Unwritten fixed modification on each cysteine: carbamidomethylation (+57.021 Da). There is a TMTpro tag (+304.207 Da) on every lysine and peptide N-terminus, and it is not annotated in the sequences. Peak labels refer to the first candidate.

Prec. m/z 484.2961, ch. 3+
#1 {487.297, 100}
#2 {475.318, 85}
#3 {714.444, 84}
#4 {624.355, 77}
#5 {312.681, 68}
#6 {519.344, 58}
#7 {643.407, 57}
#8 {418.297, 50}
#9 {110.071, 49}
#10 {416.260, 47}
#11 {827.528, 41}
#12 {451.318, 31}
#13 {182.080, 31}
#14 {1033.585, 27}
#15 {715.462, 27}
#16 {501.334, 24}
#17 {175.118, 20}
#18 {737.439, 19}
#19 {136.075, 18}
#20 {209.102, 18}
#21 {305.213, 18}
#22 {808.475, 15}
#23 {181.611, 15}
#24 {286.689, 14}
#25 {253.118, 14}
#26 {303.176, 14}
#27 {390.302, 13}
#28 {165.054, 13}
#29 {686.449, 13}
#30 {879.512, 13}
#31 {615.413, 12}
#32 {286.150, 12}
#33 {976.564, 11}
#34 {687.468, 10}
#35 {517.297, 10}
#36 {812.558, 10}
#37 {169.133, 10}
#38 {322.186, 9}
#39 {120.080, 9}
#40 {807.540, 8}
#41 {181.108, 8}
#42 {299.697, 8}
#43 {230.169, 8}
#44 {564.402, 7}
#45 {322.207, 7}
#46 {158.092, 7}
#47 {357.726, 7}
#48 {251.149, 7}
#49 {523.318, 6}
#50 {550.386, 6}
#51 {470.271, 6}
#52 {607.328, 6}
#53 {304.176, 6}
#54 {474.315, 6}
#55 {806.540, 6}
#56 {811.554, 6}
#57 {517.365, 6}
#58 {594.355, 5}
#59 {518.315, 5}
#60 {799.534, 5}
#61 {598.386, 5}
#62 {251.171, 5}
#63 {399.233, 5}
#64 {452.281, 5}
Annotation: y1 (175.118), y3 (303.176), y4 (416.260), y5 (487.297), y6 (624.355), y6 2+ (312.681), y7 (737.439), y8 (808.475), y9 (879.512), y10 (976.564), y11 (1033.585), y11 2+ (517.297), b1 (418.297), b2 (475.318), b4 (643.407), b5 (714.444), b6 (827.528), b8 2+ (518.315), y1-NH3 (158.092), y3-NH3 (286.150), y4-NH3 (399.233), y5-NH3 (470.271), y6-NH3 (607.328), a1 (390.302), a4 (615.413), a5 (686.449), a6 (799.534), int. HA-CO (181.108), int. HA (209.102), int. LH (251.149), int. ALH (322.186), imm H (110.071), intact tag (305.213)
Candidate: LGPAALHALGAR
Estimated confidence: confident, 99%
Theoretical neutral mass: 1449.8741 Da; Error: -5.2 ppm; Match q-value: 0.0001; From protein: ATPase family gene 2 protein homolog B (AFG2B, Q9BVQ7); Location: 31-42; Protein's organism: Homo sapiens; Residues whose order the peaks leave open: G10-A11

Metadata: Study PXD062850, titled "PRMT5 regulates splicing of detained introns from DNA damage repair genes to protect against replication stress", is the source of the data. Source species: Homo sapiens. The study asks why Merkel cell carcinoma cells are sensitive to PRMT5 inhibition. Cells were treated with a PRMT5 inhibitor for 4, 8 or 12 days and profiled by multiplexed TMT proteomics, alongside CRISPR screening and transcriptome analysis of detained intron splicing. Experimental condition: material: Merkel cell carcinoma cells. The enzyme used for digestion was trypsin. MS instrument: Orbitrap Eclipse | fragmentation: HCD.